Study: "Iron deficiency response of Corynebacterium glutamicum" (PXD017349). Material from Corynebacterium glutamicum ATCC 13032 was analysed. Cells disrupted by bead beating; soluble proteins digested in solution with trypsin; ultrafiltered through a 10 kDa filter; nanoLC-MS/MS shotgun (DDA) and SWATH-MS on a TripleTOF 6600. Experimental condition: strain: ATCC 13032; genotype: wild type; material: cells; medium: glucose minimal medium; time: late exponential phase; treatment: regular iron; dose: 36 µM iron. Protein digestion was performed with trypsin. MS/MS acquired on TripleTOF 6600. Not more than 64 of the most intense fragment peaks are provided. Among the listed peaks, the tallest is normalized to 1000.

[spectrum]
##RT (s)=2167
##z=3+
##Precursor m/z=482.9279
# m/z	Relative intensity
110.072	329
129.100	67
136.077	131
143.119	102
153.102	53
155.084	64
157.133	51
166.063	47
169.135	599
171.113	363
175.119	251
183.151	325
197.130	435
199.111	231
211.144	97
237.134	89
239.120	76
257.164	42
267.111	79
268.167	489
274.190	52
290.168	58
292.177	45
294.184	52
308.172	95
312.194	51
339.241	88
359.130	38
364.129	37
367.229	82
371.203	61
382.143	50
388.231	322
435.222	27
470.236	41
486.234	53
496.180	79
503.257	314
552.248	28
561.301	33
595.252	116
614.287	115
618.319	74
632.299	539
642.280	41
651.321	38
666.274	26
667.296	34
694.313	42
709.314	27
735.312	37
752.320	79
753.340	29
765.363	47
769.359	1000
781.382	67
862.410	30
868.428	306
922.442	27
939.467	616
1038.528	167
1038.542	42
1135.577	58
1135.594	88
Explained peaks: Imm-H 110.072, int. PV-CO 169.135, a2 171.113, y1 175.119, int. PI-CO 183.151, int. PV 197.130, b2 199.111, int. PI 211.144, int. VH 237.134, y2-NH3 257.164, int. HE 267.111, int. PVA 268.167, y2 274.190, b3-H2O 294.184, int. AVH 308.172, b3 312.194, y3-NH3 371.203, y3 388.231, y8^2+ 470.236, y4-NH3 486.234, int. HEDN 496.180, y4 503.257, y5-H2O 614.287, y5 632.299, y6 769.359, y7 868.428, y8-NH3 922.442, y8 939.467, y9 1038.528, y10 1135.594
Proposed peptide: TPIPVAVHEDNVR
Chance of being right: 0.99
Could also be: nothing close
Modifications: none | Calculated monoisotopic mass: 1445.7627 Da | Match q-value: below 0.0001 | Observed mass: 1445.762 Da